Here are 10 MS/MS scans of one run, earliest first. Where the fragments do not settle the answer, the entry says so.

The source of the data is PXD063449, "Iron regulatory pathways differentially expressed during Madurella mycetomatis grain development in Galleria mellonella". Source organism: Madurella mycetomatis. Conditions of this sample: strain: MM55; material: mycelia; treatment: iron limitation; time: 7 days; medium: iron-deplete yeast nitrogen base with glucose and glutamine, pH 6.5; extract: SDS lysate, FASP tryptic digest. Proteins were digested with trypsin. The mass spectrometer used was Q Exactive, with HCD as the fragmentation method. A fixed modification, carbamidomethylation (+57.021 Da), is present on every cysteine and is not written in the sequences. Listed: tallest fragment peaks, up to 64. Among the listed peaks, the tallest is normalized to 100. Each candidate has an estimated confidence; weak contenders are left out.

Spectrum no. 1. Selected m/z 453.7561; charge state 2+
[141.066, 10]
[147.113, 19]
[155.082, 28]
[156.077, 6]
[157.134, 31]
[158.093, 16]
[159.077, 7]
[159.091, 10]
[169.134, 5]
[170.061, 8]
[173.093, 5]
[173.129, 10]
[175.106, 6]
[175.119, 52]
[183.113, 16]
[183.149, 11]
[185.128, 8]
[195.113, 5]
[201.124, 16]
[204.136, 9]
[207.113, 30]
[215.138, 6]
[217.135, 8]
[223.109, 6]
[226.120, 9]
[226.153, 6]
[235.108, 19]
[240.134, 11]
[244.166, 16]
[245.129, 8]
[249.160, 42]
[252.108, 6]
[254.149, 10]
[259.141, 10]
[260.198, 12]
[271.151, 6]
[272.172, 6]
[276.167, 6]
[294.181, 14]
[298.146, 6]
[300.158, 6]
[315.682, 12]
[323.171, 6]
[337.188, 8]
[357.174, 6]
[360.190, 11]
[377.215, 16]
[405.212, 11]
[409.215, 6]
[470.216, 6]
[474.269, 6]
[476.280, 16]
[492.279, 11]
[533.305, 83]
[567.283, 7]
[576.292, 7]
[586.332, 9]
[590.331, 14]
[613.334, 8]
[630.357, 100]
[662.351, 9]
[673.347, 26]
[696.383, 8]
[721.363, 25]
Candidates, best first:
#1 YIPGVTTR 99%
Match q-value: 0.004; Source protein: FACT complex subunit POB3 (MMYC01_209816, A0A175VTJ5); Protein positions: 184-191; Cleavage: one end was not made by the enzyme
Peak annotations: 158.09 [y1-NH3]; 175.12 [y1]; 249.16 [a2]; 254.15 [internal PGV]; 276.17 [y2]; 315.68 [y6++]; 360.19 [y3-NH3]; 377.22 [y3]; 476.28 [y4]; 533.31 [y5]; 613.33 [b6-H2O]; 630.36 [y6]

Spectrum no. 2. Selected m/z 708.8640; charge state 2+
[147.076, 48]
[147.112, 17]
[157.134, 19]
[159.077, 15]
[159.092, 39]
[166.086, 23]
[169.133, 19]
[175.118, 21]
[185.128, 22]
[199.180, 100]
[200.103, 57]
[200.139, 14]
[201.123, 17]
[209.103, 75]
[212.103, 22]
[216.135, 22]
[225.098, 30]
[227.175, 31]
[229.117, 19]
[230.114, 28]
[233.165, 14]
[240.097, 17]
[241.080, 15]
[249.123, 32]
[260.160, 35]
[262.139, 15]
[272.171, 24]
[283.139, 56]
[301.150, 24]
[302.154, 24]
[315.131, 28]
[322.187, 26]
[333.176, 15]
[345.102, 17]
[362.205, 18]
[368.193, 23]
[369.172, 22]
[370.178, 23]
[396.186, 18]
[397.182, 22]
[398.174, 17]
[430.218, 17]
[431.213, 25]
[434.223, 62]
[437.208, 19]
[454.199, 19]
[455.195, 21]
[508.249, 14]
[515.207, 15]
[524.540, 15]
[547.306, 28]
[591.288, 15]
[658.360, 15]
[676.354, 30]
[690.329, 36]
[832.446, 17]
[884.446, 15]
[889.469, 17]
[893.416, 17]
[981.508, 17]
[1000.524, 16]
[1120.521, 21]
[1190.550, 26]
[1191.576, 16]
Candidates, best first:
#1 ILADDNVEITADK 99%
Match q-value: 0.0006; Source protein: Large ribosomal subunit protein P1 (MMYC01_201111, A0A175WEH6); Protein positions: 14-26; Cleavage: one end was not made by the enzyme
Peak annotations: 147.11 [y1]; 199.18 [a2]; 227.18 [b2]; 262.14 [y2]; 333.18 [y3]; 345.10 [internal DDN]; 434.22 [y4]; 547.31 [y5]; 676.35 [y6]; 889.47 [y8]; 1190.55 [y11]

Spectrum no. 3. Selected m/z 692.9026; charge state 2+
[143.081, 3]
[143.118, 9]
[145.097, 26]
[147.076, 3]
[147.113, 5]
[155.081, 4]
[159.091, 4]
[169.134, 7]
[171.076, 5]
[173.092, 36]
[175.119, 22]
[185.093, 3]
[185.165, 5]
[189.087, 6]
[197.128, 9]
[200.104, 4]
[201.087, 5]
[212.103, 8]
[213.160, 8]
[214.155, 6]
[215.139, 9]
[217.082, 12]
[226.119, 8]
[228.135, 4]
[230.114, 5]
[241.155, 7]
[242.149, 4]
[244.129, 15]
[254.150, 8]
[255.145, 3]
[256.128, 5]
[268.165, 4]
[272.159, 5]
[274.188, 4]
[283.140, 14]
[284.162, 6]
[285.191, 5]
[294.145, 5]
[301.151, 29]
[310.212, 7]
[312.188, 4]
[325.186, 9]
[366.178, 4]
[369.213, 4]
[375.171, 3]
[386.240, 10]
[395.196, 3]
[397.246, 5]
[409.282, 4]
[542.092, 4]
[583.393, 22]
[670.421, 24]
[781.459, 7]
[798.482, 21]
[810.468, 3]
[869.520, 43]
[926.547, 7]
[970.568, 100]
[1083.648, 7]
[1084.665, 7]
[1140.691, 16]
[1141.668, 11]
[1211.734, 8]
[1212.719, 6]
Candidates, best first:
#1 TAAGITAQSPVLVR picked at isotope +1 99%
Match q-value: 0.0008; Source protein: Sulfide:quinone oxidoreductase, mitochondrial (MMYC01_203765, A0A175W8U5); Protein positions: 357-370
Peak annotations: 143.08 [internal AA]; 145.10 [a2]; 155.08 [b2-H2O]; 169.13 [internal PV-CO]; 173.09 [b2]; 175.12 [y1]; 185.09 [internal SP]; 185.17 [internal VL-CO]; 197.13 [internal PV]; 200.10 [internal AQ]; 213.16 [internal VL]; 215.14 [internal IT]; 226.12 [b3-H2O]; 242.15 [internal AGI]; 244.13 [b3]; 254.15 [internal GIT-H2O]; 272.16 [internal GIT]; 274.19 [y2]; 283.14 [b4-H2O]; 284.16 [internal SPV]; 301.15 [b4]; 310.21 [internal PVL]; 397.25 [internal SPVL]; 409.28 [internal PVLV]; 583.39 [y5]; 670.42 [y6]; 781.46 [y7-NH3]; 798.48 [y7]; 869.52 [y8]; 970.57 [y9]; 1083.65 [y10]

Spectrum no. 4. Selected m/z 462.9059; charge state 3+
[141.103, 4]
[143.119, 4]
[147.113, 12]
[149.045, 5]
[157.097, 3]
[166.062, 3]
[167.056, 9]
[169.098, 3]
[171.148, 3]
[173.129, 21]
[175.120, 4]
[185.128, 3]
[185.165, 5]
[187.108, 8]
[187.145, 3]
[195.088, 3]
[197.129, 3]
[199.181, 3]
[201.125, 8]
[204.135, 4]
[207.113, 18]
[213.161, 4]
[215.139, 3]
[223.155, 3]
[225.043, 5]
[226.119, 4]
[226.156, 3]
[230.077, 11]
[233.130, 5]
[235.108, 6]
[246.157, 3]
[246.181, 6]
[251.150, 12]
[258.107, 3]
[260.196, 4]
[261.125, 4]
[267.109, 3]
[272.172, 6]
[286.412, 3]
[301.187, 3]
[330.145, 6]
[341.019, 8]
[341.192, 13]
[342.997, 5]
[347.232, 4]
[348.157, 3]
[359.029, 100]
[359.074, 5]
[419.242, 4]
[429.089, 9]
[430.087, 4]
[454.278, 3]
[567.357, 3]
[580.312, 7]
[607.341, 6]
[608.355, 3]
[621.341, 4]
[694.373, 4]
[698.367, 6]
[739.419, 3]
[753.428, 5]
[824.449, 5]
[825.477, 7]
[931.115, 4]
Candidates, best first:
#1 GGDVSFAGEILHGK 90%
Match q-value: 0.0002; Source protein: Multifunctional tryptophan biosynthesis protein (MMYC01_204301, A0A175W6V1); Protein positions: 115-128; Cleavage: one end was not made by the enzyme
Peak annotations: 147.11 [y1]; 187.11 [y2-NH3]; 204.14 [y2]; 230.08 [b3]; 341.19 [y3]; 454.28 [y4]; 567.36 [y5]; 753.43 [y7]

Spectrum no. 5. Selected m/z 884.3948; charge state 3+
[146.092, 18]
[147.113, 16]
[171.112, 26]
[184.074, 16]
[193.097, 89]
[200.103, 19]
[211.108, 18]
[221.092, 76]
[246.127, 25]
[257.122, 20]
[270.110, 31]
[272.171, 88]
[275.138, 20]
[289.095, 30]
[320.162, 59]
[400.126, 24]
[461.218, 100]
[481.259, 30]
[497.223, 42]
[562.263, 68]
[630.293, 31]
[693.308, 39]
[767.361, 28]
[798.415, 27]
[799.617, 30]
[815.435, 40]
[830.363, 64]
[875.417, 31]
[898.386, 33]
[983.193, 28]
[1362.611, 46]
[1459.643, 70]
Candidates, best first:
#1 GYVAQQCLNSAPGDNFVHMTPGCK 90%
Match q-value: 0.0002; Source protein: Orotidine 5'-phosphate decarboxylase (MMYC01_201197, A0A175VS03); Protein positions: 284-307; Cleavage: one end was not made by the enzyme
Peak annotations: 147.11 [y1]; 171.11 [internal VA]; 193.10 [a2]; 200.10 [internal AQ]; 221.09 [b2]; 257.12 [internal QQ]; 270.11 [internal PGD]; 289.10 [internal QC]; 320.16 [b3]; 461.22 [y4]; 562.26 [y5]; 630.29 [b6-NH3]; 693.31 [y6]; 830.36 [y7]; 1459.64 [y13]

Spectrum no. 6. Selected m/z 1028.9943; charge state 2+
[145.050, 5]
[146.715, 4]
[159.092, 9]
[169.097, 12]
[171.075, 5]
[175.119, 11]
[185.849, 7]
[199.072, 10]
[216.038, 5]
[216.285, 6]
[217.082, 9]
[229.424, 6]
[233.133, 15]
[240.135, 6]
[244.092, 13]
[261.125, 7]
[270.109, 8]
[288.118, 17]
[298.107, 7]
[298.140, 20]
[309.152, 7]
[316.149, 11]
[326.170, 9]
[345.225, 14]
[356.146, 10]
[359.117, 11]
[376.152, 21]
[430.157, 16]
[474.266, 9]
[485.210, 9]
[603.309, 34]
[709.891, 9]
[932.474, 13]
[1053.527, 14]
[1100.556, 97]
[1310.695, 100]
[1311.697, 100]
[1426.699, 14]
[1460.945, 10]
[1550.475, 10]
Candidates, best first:
#1 VSEADQDPLPATLDEEGLR picked at isotope +2 45%
#2 VSEADQ[Deamidated]DPLPATLDEEGLR picked at isotope +1 45%
The extra dalton could be deamidation or an isotope peak.
Source protein: Puromycin N-acetyltransferase (MMYC01_203336, A0A175W9Y8); Protein positions: 105-123
Peak annotations (first sequence): 169.10 [b2-H2O]; 175.12 [y1]; 199.07 [internal SE-H2O]; 217.08 [internal SE]; 244.09 [internal DQ]; 270.11 [internal SEA-H2O]; 288.12 [internal SEA]; 298.14 [b3-H2O]; 316.15 [b3]; 326.17 [internal DPL]; 345.23 [y3]; 359.12 [internal DQD]; 430.16 [internal ADQD]; 474.27 [y4]; 603.31 [y5]; 932.47 [y8]; 1100.56 [y10]; 1310.70 [y12]; 1311.70 [y12 M+1]

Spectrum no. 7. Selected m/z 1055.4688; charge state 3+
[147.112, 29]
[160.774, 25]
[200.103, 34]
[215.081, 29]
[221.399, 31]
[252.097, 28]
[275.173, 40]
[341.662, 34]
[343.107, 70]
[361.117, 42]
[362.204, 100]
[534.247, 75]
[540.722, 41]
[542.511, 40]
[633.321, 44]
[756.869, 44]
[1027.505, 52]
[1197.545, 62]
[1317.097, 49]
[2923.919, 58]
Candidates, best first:
#1 EACAQSFADEFIDRLPDGYDTQVGDSGAK picked at isotope +2 80%
#2 EACAQ[Deamidated]SFADEFIDRLPDGYDTQVGDSGAK picked at isotope +1 10%
The extra dalton could be deamidation or an isotope peak.
Source protein: ABC transporter B family member 2 (MMYC01_200542, A0A175WH79); Protein positions: 567-595
Peak annotations (first sequence): 147.11 [y1]; 200.10 [internal AQ]; 275.17 [y3]; 343.11 [b3-H2O]; 361.12 [b3]; 362.20 [y4]; 534.25 [y6]; 633.32 [y7]; 1027.51 [y19++]; 1197.55 [y12]

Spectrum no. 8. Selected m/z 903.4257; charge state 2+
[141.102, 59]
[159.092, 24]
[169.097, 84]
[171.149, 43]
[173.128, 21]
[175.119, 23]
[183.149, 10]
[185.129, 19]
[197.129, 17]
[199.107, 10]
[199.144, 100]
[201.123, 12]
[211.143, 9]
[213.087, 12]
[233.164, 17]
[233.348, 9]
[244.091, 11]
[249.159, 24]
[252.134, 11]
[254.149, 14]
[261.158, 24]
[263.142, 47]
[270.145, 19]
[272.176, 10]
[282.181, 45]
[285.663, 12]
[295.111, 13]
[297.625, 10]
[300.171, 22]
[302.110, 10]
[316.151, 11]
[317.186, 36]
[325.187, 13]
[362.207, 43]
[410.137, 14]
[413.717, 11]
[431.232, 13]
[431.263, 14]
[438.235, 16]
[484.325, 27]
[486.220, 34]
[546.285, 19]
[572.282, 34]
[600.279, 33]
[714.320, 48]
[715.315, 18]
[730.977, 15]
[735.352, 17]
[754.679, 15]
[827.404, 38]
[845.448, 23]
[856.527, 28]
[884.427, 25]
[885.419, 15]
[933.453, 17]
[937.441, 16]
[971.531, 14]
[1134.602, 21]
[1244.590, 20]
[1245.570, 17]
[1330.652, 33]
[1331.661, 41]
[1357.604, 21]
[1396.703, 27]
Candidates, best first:
#1 SIDFHNLGFNETPALM 99%
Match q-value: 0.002; Cleavage: one end was not made by the enzyme
Peak annotations: 173.13 [a2]; 201.12 [b2]; 263.14 [y2]; 316.15 [b3]; 431.23 [y4]; 572.28 [a5]; 600.28 [b5]; 714.32 [b6]; 827.40 [b7]; 884.43 [b8]; 1357.60 [b12-H2O]

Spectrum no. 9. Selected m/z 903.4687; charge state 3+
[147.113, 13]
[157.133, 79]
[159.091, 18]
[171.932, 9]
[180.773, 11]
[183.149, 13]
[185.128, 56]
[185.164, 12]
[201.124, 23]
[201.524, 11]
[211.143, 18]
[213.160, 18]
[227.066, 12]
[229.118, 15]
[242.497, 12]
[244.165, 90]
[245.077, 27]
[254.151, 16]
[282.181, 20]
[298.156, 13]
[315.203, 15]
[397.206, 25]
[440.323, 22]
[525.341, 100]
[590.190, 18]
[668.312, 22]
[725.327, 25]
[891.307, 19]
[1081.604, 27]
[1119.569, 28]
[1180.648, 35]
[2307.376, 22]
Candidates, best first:
#1 ALLDEDETDWKVIVIDVNDPLAPK 90%
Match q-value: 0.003; Source protein: Inorganic pyrophosphatase (MMYC01_205040, A0A175W3S0); Protein positions: 284-307; Cleavage: one end was not made by the enzyme
Peak annotations: 147.11 [y1]; 157.13 [a2]; 159.09 [imm W]; 183.15 [internal PL-CO]; 185.13 [b2]; 185.16 [internal VI-CO]; 201.12 [internal LD-CO]; 211.14 [internal PL]; 213.16 [internal VI]; 227.07 [internal DE-H2O]; 229.12 [internal LD]; 244.17 [y2]; 245.08 [internal DE]; 282.18 [internal PLA]; 315.20 [y3]; 397.21 [internal DPLA]; 440.32 [internal KVIV]; 525.34 [y5]; 1081.60 [y10]; 1180.65 [y11]

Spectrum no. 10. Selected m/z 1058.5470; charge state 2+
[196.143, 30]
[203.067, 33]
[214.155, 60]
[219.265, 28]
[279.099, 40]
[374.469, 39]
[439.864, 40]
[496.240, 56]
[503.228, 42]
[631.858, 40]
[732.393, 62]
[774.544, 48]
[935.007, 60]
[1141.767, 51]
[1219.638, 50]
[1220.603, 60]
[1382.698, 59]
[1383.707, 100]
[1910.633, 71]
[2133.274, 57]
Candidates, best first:
#1 QLYDVLYTVTADITNTGAR picked at isotope +2 60%
Peak annotations: 214.16 [a2]; 732.39 [b6]; 1219.64 [y12]; 1382.70 [b12]; 1383.71 [b12 M+1]